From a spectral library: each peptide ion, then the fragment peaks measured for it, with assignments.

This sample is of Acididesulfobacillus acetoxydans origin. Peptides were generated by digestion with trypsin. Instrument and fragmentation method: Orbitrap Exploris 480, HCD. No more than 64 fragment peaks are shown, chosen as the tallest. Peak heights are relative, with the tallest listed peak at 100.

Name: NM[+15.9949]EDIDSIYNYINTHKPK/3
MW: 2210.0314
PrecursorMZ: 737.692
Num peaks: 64
102.056 17 E immonium
110.072 26 H immonium
129.103 94 y1-H2O
136.076 100 Y immonium
147.114 17 y1
170.093 19
173.129 18
175.120 29
181.062 42
187.073 16
198.089 16 b2-CH4SO
201.125 19
212.104 12
244.167 43 y2
251.068 17
262.087 42 b2
414.251 15
481.260 22
594.346 15
617.359 17
631.322 14
631.834 14
639.343 21 y10++
639.833 15
645.343 25
659.107 12
686.609 17
686.863 12 y11-H2O++
688.403 17
691.617 21
706.377 14
719.870 14
720.118 31
724.410 33 y6
726.050 17
728.895 21
733.133 13
733.380 29
733.626 21
734.102 14
788.407 14 y13-NH3++
796.914 43 y13++
797.927 16
806.435 39
806.757 42
825.913 21
837.498 19 y7
849.459 23
878.131 21
878.467 38
902.472 19 y15-NH3++
910.971 34 y15++
911.472 47 y15++ M+1
916.504 13
921.475 25
966.474 16 y16-H2O++
975.486 29 y16++
975.976 31
999.479 14
1000.554 18 y8
1096.606 15 y9-H2O
1114.612 23 y9
1233.657 27
1277.664 38 y10
Assignment confidence: firm

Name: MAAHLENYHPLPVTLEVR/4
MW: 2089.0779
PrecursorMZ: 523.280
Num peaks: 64
102.055 12 E immonium
104.054 23 M immonium
110.072 52 H immonium
120.081 31
129.103 43
130.087 13
136.076 52 Y immonium
143.118 96
169.134 22
171.114 26
175.120 32 y1
183.151 11
187.145 19
201.125 15
203.105 22
211.147 10
215.140 12
234.652 14
249.162 11
274.189 39 y2
277.156 10
368.195 10
371.245 11
385.222 10 y3-H2O
403.230 63 y3
417.214 20
417.886 10
426.877 10
457.297 16
468.296 60
468.728 10
491.780 10
498.217 12
514.281 12
516.317 54 y4
520.245 16 internal LENY
534.242 48 b9++
538.269 10
539.336 19
551.299 24
559.795 15
582.772 19 b10++
583.289 19
599.260 50
617.363 81 y5
625.314 39
639.311 97 b11++
650.365 11
669.296 12
712.353 41
737.369 21 b13++
738.382 9
771.406 23
778.900 14 b14-H2O++
779.396 16 b14-H2O++ M+1
813.493 22 y7
815.478 11
823.527 13
843.431 25
871.489 10
875.417 100
930.418 40 b8
1067.479 12 b9
1068.488 14 b9 M+1
Assignment confidence: firm

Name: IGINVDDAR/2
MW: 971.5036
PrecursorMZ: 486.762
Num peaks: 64
110.072 5
129.103 26
131.082 44
132.087 2
136.077 2
143.119 11 a2
147.114 4
157.134 17
159.077 58
171.113 13 b2
175.120 16 y1
183.114 2
185.094 10
185.129 11
185.166 4
201.126 2
212.106 2
213.162 2
214.120 2
228.136 4
230.115 60
240.136 3
246.158 25 y2
284.199 4 b3
285.158 3 internal GIN
286.153 3
298.177 2
303.180 5
315.204 6
325.193 2
328.190 2
343.199 11
353.220 4
361.185 9 y3
381.215 2 b4-NH3
391.242 2
399.230 2
416.263 29
430.767 6
442.722 2
476.214 19 y4
477.210 2
477.775 7
514.265 3
531.187 2
531.291 66
575.280 18 y5
603.393 3
613.328 2
630.361 100
644.375 4
648.344 3
672.295 8 y6-NH3
689.173 2
689.325 58 y6
700.296 4
732.440 13
743.445 50
802.408 8 y7
803.421 3
814.483 56
842.405 4 y8-NH3
859.432 54 y8
860.421 15
Assignment confidence: firm

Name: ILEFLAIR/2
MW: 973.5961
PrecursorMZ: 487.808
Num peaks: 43
102.056 3 E immonium
110.072 2
120.081 14 F immonium
126.589 1
129.103 4
142.240 1
158.093 1 y1-NH3
169.098 1
173.129 1
175.120 10 y1
183.151 1
199.181 45 a2
199.205 2
215.141 4 internal LE-CO
227.177 20 b2
233.166 2 internal FL-CO
243.136 5 internal LE
261.161 2 internal FL
277.121 2 internal EF
288.205 2 y2
311.178 1
342.215 3 y3-NH3
356.220 3 b3
359.242 9 y3
372.197 2 internal LEF-H2O
390.205 3 internal LEF
430.778 1
461.240 2 internal EFLA
472.327 14 y4
570.362 3
615.328 1
619.396 38 y5
626.328 2
657.398 3
682.875 1
711.435 1
730.432 6 y6-H2O
731.420 3 y6-NH3
748.439 100 y6
749.619 1
843.522 2
860.539 2
861.525 34 y7
Assignment confidence: firm